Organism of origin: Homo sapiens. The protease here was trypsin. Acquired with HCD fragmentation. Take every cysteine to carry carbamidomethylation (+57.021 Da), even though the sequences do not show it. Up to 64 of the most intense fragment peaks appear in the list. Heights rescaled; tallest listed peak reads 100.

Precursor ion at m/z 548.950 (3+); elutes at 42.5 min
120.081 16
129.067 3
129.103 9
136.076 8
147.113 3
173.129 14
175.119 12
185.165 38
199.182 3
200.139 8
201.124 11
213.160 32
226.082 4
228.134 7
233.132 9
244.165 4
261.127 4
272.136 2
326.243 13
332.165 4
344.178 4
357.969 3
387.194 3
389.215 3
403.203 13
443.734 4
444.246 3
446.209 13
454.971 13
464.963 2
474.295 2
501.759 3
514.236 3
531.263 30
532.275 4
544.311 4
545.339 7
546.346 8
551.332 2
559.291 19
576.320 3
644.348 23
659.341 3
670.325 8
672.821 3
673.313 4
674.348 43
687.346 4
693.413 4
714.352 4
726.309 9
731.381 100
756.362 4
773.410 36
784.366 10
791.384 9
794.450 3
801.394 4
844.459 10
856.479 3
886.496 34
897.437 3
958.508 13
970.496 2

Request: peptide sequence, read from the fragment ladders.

For the precursor at m/z 548.950 in charge state 3+, the neutral mass is 1643.828 Da.

y series read C-terminus first; origin at water plus a proton (19.018):
y1 175.119: +156.101 = R
y3 403.203: +228.084 = possibly M + P, or N + N
y4 531.263: +128.060 = Q
y5 644.348: +113.085 = L/I
y6 731.381: +87.033 = S
y7 844.459: +113.078 = L/I
y8 958.508: +114.049 = N
Gap from the last y ion to MH+: 686.33 = an open gap

Reading the b ions from the N-terminus, with a proton (1.007) as the start:
b2 261.127: +260.120 = possibly L/I + M(+15.99), or P + Y
b3 332.165: +71.038 = A
b4 446.209: +114.044 = N
b5 559.291: +113.082 = L/I
b6 687.346: +128.055 = Q
b7 801.394: +114.048 = N

These steps get as far as (260.120 Da)ANLQNLSLQ(228.084 Da)R, leaving the gaps open. Any L could be I.

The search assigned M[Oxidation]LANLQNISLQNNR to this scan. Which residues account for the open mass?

260.120: M[Oxidation]L, 260.119 by calculation
228.084: NN, 228.086 by calculation
Peptide mass: 1643.841 Da (calculated).

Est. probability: 90%
Assignments:
173.129,IS-CO internal
175.119,y1
200.139,NL-CO internal
201.124,IS internal
228.134,NL internal
233.132,a2
261.127,b2
272.136,y2-NH3
332.165,b3
403.203,y3
446.209,b4
514.236,y4-NH3
531.263,y4
559.291,b5
644.348,y5
670.325,b6-NH3
687.346,b6
714.352,y6-NH3
731.381,y6
784.366,b7-NH3
801.394,b7
844.459,y7
958.508,y8